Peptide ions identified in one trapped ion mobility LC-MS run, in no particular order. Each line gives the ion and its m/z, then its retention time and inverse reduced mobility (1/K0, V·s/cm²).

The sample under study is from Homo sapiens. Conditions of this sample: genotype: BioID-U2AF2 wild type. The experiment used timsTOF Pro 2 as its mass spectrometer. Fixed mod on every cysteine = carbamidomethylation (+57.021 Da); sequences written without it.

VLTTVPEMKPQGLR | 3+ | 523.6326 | 56.6 min | 0.866
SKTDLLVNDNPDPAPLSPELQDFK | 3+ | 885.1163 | 78.7 min | 0.995
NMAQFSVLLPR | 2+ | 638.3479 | 78.6 min | 0.960
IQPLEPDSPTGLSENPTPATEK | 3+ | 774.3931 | 62.0 min | 0.983
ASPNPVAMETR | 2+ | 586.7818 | 39.5 min | 0.923
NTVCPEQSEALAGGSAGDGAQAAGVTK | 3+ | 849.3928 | 52.5 min | 1.143
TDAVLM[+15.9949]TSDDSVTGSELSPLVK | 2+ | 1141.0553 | 75.6 min | 1.266
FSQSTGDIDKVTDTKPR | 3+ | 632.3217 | 39.1 min | 0.938
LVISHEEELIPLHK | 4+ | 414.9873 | 60.5 min | 0.764
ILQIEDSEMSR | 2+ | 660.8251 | 55.8 min | 0.984
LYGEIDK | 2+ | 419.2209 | 59.2 min | 0.807
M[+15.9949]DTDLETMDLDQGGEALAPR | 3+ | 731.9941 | 72.5 min | 0.978
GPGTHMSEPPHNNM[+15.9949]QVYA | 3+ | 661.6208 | 35.6 min | 0.869
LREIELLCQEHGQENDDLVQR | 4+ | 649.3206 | 59.8 min | 0.917
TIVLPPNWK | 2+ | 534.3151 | 65.3 min | 0.865
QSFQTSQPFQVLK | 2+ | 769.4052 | 66.3 min | 1.048
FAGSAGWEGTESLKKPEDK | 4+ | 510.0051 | 45.4 min | 0.851
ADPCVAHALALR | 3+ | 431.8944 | 51.4 min | 0.805
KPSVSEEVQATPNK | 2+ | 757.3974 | 28.4 min | 1.032
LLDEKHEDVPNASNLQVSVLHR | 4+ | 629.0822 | 59.8 min | 0.951
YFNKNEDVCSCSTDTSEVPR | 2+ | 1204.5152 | 44.1 min | 1.274
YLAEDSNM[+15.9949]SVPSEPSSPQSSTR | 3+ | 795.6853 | 47.7 min | 0.937
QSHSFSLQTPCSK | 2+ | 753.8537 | 38.5 min | 1.026
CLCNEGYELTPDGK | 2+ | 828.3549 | 53.5 min | 1.067
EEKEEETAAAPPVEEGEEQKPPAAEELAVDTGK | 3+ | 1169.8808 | 57.4 min | 1.179
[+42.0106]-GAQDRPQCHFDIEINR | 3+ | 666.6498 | 56.8 min | 0.925
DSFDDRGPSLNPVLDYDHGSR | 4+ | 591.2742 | 64.1 min | 0.888
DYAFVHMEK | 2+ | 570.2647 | 51.8 min | 0.944
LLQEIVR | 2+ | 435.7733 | 52.2 min | 0.821
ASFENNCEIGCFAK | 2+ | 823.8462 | 57.6 min | 1.078
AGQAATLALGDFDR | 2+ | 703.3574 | 65.8 min | 1.037
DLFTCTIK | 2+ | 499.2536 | 62.0 min | 0.859
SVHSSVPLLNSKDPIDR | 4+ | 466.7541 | 53.0 min | 0.811
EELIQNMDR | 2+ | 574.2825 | 46.8 min | 0.919
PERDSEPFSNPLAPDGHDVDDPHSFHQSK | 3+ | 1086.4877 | 53.8 min | 1.084
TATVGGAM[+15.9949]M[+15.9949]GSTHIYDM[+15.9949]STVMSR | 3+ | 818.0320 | 52.4 min | 1.070
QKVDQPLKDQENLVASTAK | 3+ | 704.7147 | 46.2 min | 0.952
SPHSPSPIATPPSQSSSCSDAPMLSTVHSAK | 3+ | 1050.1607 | 54.5 min | 1.105
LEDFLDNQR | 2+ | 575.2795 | 56.2 min | 0.923
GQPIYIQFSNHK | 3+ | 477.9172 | 52.2 min | 0.804